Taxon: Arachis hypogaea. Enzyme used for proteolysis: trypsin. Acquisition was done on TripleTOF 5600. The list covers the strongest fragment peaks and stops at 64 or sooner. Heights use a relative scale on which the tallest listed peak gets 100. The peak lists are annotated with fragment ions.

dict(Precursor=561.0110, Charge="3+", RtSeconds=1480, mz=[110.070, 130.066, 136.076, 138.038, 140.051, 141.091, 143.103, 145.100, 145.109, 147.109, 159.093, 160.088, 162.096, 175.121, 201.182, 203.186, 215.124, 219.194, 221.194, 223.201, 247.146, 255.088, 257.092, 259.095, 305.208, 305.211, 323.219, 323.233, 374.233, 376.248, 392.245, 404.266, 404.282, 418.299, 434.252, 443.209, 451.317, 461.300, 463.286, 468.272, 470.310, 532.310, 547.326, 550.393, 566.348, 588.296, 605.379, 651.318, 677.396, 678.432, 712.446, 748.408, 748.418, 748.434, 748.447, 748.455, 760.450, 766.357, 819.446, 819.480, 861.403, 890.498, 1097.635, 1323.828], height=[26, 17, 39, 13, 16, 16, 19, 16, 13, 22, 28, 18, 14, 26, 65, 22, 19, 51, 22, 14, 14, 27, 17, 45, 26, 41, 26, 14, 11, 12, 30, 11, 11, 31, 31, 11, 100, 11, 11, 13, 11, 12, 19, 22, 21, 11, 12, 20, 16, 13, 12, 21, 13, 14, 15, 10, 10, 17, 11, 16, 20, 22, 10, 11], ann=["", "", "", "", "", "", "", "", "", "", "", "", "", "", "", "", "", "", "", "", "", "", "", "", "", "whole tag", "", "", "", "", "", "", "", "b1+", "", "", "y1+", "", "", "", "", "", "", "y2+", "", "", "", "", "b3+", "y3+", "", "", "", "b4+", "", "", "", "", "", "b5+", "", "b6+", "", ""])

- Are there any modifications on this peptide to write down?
  Yes: an iTRAQ 8-plex tag on the N-terminus and an iTRAQ 8-plex tag on K10.

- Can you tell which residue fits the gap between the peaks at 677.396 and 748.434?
  The separation is 71.038, consistent with alanine (A) at residue mass 71.037.

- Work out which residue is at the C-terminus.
  Lysine (K)

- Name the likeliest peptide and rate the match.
  (itraq8)-IMQAAALQVK(itraq8)
Assignment confidence: firm, 99%

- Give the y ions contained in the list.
  y1, y2 and y3.